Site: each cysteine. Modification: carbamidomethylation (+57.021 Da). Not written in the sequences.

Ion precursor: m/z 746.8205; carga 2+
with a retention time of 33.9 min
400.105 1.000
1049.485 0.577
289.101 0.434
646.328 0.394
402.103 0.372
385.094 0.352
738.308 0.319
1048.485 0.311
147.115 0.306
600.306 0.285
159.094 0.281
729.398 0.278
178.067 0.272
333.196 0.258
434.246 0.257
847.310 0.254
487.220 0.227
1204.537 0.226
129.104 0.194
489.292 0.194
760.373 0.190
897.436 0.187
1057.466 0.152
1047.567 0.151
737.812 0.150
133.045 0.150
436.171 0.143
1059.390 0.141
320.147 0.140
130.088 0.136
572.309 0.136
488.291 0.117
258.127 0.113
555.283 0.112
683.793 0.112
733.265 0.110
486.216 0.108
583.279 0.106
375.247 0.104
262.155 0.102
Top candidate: CQFCHNPDTWK, probability 99%
Error: +16.1 ppm
Intensity explained: 45%
Backbone bonds with an ion: 8 of 10
Measured neutral mass: 1491.626 Da
Labelled peaks:
400.105 1.000 (?)
1049.485 0.577 (?)
289.101 0.434 (b2)
646.328 0.394 (y5)
402.103 0.372 (?)
385.094 0.352 (?)
738.308 0.319 (precursor-NH3++)
1048.485 0.311 (?)
147.115 0.306 (y1)
600.306 0.285 (?)
159.094 0.281 (immonium W)
729.398 0.278 (?)
178.067 0.272 (?)
333.196 0.258 (y2)
434.246 0.257 (y3)
847.310 0.254 (b6)
487.220 0.227 (?)
1204.537 0.226 (y9)
129.104 0.194 (y1-H2O)
489.292 0.194 (?)
760.373 0.190 (y6)
897.436 0.187 (y7)
1057.466 0.152 (y8)
1047.567 0.151 (?)
737.812 0.150 (precursor-H2O++)
133.045 0.150 (a1)
436.171 0.143 (b3)
1059.390 0.141 (b8)
320.147 0.140 (?)
130.088 0.136 (y1-NH3)
572.309 0.136 (?)
488.291 0.117 (?)
258.127 0.113 (?)
555.283 0.112 (?)
683.793 0.112 (?)
733.265 0.110 (b5)
486.216 0.108 (?)
583.279 0.106 (?)
375.247 0.104 (?)
262.155 0.102 (?)

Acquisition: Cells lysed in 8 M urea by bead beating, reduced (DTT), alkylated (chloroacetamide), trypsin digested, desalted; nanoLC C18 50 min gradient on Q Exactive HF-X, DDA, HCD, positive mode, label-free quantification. Digest: trypsin. The fragmentation method was HCD, and the measurements were made on Q Exactive HF-X.